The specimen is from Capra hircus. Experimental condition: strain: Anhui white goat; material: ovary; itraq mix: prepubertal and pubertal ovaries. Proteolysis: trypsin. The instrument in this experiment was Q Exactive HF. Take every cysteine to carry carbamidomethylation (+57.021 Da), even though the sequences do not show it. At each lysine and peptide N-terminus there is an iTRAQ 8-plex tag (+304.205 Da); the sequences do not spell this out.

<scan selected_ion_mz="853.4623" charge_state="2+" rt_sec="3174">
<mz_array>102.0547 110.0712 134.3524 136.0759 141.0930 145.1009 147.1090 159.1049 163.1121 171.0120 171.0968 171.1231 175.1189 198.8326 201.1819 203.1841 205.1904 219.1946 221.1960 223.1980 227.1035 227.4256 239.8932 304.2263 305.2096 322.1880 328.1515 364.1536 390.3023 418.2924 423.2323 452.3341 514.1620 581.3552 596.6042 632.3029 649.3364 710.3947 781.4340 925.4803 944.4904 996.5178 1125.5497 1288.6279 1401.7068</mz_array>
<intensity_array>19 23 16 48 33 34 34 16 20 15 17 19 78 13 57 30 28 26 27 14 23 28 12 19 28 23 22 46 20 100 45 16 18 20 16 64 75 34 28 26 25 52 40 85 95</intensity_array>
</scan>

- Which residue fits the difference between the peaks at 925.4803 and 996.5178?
  Delta = 71.0375; match: alanine (A) (residue mass 71.0371).

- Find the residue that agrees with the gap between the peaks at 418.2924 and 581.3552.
  For a gap of 163.0628, the match is tyrosine (Y), with residue mass 163.0633.

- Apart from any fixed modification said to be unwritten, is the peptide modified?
  Nope.

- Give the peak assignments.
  {"175.1189": "y1+", "322.1880": "y2+", "423.2323": "y3+", "649.3364": "y5+", "925.4803": "y7+", "996.5178": "y8+", "1125.5497": "y9+", "1288.6279": "y10+", "418.2924": "b1+", "581.3552": "b2+", "710.3947": "b3+", "781.4340": "b4+", "944.4904": "b5+", "632.3029": "y5-NH3+", "390.3023": "a1+", "102.0547": "imm E", "136.0759": "imm Y", "305.2096": "whole tag"}

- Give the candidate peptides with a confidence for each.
  LYEAYLPETFR (strong, 90%)

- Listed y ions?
  y1, y2, y3, y5, y7, y8, y9 and y10.

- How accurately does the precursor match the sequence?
  Calc. m/z 853.4588, error +4.1 ppm.